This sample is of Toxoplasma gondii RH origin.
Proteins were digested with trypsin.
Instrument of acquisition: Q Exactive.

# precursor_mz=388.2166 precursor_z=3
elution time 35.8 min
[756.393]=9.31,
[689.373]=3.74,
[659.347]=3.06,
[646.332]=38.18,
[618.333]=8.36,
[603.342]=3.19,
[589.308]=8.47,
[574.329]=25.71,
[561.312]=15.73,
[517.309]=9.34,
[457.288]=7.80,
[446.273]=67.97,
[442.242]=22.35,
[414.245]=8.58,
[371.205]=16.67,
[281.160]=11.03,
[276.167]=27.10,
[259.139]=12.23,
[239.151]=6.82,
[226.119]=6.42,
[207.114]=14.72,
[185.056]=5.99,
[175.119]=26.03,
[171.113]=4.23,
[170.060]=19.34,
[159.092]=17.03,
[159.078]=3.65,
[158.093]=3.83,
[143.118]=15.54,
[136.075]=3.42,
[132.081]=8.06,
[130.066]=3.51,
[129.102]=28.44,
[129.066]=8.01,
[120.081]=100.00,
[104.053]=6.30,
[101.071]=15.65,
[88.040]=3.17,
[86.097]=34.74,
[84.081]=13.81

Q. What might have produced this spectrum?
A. VRDAFGAGLTR - 99%

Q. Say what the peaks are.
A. 86.097 is L/I immonium | 88.040 is D immonium | 101.071 is GA-28 internal | 120.081 is b2-17^2 | 129.066 is GA internal | 143.118 is GL-28 internal | 158.093 is y1-17 | 171.113 is GL internal | 175.119 is y1 | 239.151 is b2-17 | 259.139 is y2-17 | 276.167 is y2 | 371.205 is b3 | 414.245 is a4 | 442.242 is b4 | 446.273 is y4 | 517.309 is y5 | 561.312 is a5 | 574.329 is y6 | 589.308 is b5 | 618.333 is a6 | 646.332 is b6

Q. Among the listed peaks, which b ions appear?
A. b3, b4, b5 and b6.